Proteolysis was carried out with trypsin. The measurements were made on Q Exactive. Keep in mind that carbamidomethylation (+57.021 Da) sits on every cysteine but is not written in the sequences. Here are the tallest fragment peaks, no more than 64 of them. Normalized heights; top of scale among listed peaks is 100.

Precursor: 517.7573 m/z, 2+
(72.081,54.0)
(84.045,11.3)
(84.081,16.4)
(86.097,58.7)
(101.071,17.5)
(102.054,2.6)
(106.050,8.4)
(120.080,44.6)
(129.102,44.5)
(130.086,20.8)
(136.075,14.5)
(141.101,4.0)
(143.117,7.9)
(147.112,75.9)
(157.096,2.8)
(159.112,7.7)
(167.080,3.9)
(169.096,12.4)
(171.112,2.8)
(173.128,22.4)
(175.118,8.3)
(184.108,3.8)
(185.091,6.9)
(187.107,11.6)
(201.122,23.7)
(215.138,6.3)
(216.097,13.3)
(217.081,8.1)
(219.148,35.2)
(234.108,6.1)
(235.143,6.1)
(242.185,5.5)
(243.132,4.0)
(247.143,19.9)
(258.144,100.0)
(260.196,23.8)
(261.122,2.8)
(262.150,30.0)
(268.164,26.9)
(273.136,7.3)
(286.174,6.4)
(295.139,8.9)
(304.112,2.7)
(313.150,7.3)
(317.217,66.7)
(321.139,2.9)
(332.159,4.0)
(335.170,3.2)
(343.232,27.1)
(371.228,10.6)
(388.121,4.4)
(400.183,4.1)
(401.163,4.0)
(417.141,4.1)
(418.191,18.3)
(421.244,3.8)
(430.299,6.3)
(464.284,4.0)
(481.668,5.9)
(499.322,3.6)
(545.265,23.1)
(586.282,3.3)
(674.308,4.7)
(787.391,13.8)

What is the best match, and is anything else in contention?
  VSVYPAPSQS | high, 99%

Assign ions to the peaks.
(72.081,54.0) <immonium V>
(84.045,11.3) <immonium Q-NH3>
(84.081,16.4) <unknown>
(86.097,58.7) <unknown>
(101.071,17.5) <immonium Q>
(102.054,2.6) <unknown>
(106.050,8.4) <y1>
(120.080,44.6) <unknown>
(129.102,44.5) <unknown>
(130.086,20.8) <unknown>
(136.075,14.5) <immonium Y>
(141.101,4.0) <unknown>
(143.117,7.9) <unknown>
(147.112,75.9) <unknown>
(157.096,2.8) <unknown>
(159.112,7.7) <a2>
(167.080,3.9) <unknown>
(169.096,12.4) <b2-H2O>
(171.112,2.8) <unknown>
(173.128,22.4) <unknown>
(175.118,8.3) <unknown>
(184.108,3.8) <unknown>
(185.091,6.9) <unknown>
(187.107,11.6) <b2>
(201.122,23.7) <unknown>
(215.138,6.3) <unknown>
(216.097,13.3) <y2-H2O>
(217.081,8.1) <y2-NH3>
(219.148,35.2) <unknown>
(234.108,6.1) <y2>
(235.143,6.1) <unknown>
(242.185,5.5) <unknown>
(243.132,4.0) <unknown>
(247.143,19.9) <unknown>
(258.144,100.0) <unknown>
(260.196,23.8) <unknown>
(261.122,2.8) <unknown>
(262.150,30.0) <unknown>
(268.164,26.9) <b3-H2O>
(273.136,7.3) <unknown>
(286.174,6.4) <b3>
(295.139,8.9) <unknown>
(304.112,2.7) <y3-NH3>
(313.150,7.3) <unknown>
(317.217,66.7) <unknown>
(321.139,2.9) <y3>
(332.159,4.0) <unknown>
(335.170,3.2) <unknown>
(343.232,27.1) <unknown>
(371.228,10.6) <unknown>
(388.121,4.4) <unknown>
(400.183,4.1) <y4-H2O>
(401.163,4.0) <y4-NH3>
(417.141,4.1) <unknown>
(418.191,18.3) <y4>
(421.244,3.8) <unknown>
(430.299,6.3) <unknown>
(464.284,4.0) <unknown>
(481.668,5.9) <unknown>
(499.322,3.6) <unknown>
(545.265,23.1) <unknown>
(586.282,3.3) <y6>
(674.308,4.7) <unknown>
(787.391,13.8) <unknown>